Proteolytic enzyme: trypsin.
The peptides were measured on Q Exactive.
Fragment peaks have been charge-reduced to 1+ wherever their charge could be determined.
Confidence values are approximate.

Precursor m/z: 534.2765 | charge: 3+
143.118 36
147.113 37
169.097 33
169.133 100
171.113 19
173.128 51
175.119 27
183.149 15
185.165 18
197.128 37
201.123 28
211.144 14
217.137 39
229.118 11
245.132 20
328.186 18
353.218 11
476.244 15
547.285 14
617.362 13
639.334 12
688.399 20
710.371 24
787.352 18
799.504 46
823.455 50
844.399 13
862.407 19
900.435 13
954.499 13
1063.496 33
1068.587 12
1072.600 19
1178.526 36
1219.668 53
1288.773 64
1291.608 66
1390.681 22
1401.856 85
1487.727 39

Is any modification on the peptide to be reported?
Negative.

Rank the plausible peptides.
{"IPVLDYICHANSQK": 0.99}

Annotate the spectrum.
y(1)+ = 147.113, a(2)+ = 183.149, b(2)+ = 211.144, VLD internal = 328.186, y(4)+ = 476.244, y(5)+ = 547.285, y(7)+ = 787.352, y(8)+ = 900.435, y(9)+ = 1063.496, y(10)+ = 1178.526, y(11)+ = 1291.608, y(12)+ = 1390.681, y(13)+ = 1487.727

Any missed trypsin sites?
Missed sites: 0.